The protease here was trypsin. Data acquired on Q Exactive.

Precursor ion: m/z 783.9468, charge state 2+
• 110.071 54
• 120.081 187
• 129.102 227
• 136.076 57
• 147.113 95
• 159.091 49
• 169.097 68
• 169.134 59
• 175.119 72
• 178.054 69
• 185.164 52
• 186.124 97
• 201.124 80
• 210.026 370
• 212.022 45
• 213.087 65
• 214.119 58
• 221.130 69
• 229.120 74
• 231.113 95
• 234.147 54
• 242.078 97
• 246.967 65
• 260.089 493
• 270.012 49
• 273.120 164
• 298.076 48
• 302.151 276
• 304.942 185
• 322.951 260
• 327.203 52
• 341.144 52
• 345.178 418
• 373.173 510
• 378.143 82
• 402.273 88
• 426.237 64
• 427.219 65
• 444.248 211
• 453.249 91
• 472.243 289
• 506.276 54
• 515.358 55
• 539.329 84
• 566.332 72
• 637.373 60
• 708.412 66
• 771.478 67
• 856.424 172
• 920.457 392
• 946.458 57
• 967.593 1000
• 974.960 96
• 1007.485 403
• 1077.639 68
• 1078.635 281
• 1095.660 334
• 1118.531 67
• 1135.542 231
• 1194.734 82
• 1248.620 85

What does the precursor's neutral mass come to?
In daltons, 1565.879, from (m/z − 1.00728) × 2.

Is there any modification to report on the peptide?
No.

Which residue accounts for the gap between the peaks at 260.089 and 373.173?
They sit 113.084 apart, and that matches leucine or isoleucine (L/I) (residue mass 113.084).

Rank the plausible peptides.
GSDLVQPVNAAIAALK
Posterior probability: 99%
Alternatives: none

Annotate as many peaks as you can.
* 147.113 = y1
* 402.273 = y4
* 515.358 = y5
* 771.478 = y8
* 967.593 = y10
* 1095.660 = y11
* 1194.734 = y12
* 260.089 = b3
* 373.173 = b4
* 472.243 = b5
* 129.102 = y1-H2O
* 1078.635 = y11-NH3
* 242.078 = b3-H2O
* 345.178 = a4
* 444.248 = a5
* 327.203 = int(AAIA)
* 453.249 = int(PVNAA)
* 566.332 = int(PVNAAI)

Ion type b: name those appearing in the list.
b3, b4 and b5.

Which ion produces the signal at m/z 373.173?
m/z 373.173 corresponds to b4, i.e. the first 4 residues (GSDL), charge 1+.

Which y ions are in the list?
y1, y4, y5, y8, y10, y11 and y12.